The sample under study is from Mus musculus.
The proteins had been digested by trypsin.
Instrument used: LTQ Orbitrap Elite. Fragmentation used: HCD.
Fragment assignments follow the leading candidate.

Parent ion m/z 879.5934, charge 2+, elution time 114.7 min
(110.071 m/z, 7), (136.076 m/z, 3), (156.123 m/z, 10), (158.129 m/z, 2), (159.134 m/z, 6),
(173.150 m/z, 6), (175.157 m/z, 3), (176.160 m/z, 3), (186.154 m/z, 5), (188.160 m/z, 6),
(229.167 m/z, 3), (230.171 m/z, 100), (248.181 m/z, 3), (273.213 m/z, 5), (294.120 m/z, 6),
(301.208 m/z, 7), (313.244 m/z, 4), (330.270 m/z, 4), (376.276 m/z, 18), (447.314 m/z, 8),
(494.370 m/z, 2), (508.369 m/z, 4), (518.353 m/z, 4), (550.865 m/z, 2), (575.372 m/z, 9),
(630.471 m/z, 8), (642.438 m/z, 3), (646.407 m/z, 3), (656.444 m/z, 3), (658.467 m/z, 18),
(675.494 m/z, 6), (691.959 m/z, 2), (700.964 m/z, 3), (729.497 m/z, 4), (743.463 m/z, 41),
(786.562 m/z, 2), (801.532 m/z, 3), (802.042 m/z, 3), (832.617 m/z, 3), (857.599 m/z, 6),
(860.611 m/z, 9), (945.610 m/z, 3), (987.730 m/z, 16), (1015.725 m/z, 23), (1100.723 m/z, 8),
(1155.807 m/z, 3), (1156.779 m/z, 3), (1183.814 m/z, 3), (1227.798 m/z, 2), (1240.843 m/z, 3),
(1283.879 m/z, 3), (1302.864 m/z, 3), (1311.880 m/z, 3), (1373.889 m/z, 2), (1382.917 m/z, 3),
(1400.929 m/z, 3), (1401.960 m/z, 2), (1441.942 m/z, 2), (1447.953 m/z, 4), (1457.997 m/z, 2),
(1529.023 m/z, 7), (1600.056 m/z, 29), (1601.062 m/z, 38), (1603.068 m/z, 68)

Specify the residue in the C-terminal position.
The residue is lysine (K).

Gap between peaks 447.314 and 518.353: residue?
The observed gap, 71.039, agrees with the residue mass of alanine (A), 71.037.

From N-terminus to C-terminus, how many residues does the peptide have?
Its length is 9 residues.

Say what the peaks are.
{"230.171": "intact tag", "743.463": "y6", "1015.725": "b3", "658.467": "b2", "376.276": "y1", "987.730": "a3", "575.372": "y4", "447.314": "y2", "630.471": "a2", "1100.723": "y7", "301.208": "b1", "273.213": "a1", "729.497": "y8^2", "518.353": "y3", "1183.814": "b5", "1311.880": "b7", "656.444": "b7^2", "1382.917": "b8", "646.407": "y5", "1240.843": "b6", "1283.879": "a7", "1457.997": "y8", "550.865": "y7^2", "691.959": "b8^2"}

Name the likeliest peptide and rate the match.
(tmt)-AK(tmt)K(tmt)PAGAAK(tmt) [very high]

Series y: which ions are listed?
y1, y2, y3, y4, y5, y6, y7 and y8.

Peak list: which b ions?
b1, b2, b3, b5, b6, b7 and b8.

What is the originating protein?
Histone H1.2 (H1-2, P15864), residues 128 to 136; number of other genes with the same peptide: 2.